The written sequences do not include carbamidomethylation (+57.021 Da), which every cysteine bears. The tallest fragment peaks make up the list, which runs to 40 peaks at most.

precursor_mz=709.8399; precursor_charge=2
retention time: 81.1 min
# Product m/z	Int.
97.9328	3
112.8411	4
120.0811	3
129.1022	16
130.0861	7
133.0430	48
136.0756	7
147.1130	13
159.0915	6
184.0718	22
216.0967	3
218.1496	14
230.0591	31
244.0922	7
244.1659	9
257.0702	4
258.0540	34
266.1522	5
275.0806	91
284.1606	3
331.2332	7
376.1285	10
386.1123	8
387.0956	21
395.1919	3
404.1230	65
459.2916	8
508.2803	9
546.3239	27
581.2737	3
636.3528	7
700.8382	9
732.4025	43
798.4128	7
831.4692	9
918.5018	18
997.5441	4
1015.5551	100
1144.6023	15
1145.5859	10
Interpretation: CNEPSVWSQLAK
Estimated confidence: 99%
Modified residues: only the fixed ones | Calculated mass: 1417.6660 Da | Precursor error: -0.5 ppm | Intensity explained: 84% | Cleavages seen: 10 of 11 | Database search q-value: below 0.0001 | Protein: Clathrin heavy chain (NEMVEDRAFT_v1g163153, A7RVC0)
Marked peaks:
129.1022 → y1-H2O
130.0861 → y1-NH3
133.0430 → a1
147.1130 → y1
159.0915 → imm. W
216.0967 → internal-SQ
218.1496 → y2
244.0922 → internal-NE
257.0702 → b2-H2O
258.0540 → b2-NH3
275.0806 → b2
284.1606 → internal-PSV
331.2332 → y3
376.1285 → a3
386.1123 → b3-H2O
387.0956 → b3-NH3
404.1230 → b3
459.2916 → y4
508.2803 → y9 2+
546.3239 → y5
700.8382 → parent-H2O 2+
732.4025 → y6
831.4692 → y7
918.5018 → y8
997.5441 → y9-H2O
1015.5551 → y9
1144.6023 → y10

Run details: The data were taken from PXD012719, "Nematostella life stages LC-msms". Source species: Nematostella vectensis. Digest: trypsin. Instrument = Q Exactive; fragmentation = HCD.